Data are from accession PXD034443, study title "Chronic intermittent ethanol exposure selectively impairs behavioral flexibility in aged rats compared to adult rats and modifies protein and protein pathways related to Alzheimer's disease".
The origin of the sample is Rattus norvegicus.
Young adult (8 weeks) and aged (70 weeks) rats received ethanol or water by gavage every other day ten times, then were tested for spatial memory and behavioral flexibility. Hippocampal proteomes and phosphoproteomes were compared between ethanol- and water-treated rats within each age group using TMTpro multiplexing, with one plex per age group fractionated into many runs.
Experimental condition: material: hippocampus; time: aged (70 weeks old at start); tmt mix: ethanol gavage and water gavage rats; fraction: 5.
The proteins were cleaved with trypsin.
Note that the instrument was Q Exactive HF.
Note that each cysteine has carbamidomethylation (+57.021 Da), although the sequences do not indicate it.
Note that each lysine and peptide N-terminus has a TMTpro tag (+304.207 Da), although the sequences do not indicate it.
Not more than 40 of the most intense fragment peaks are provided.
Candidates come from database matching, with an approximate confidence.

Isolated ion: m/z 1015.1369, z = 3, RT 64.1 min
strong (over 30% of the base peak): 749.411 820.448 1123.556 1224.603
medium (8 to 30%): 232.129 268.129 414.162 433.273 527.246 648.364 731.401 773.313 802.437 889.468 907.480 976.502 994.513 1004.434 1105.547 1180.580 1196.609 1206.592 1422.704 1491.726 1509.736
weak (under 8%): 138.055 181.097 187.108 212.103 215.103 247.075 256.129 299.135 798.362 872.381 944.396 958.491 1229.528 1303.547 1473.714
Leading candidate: QSQTASSETPTSPASSSTPNSDIMDVN, probability 90%
Modifications: only the fixed ones | Molecular formula: C116[13C]7H200N32[15N]2O53S | Calculated monoisotopic mass: 3042.3896 Da | Bond coverage: 12 of 26 | Source protein: Ubiquitin carboxyl-terminal hydrolase 11 (Usp11, Q5D006)
What each peak is: int. PN (212.10), y2-NH3 (215.10), y2 (232.13), int. MD (247.08), int. SPA (256.13), int. PNS (299.14), int. PNSD (414.16), b1 (433.27), int. PNSDI (527.25), b3 (648.36), b4-H2O (731.40), b4 (749.41), b5-H2O (802.44), b5 (820.45), b6-H2O (889.47), b6 (907.48), b7-H2O (976.50), b7 (994.51), y9 (1004.43), b8-H2O (1105.55), b8 (1123.56), a9 (1196.61), b9-H2O (1206.59), b9 (1224.60), b11 (1422.70), b12-H2O (1491.73), b12 (1509.74)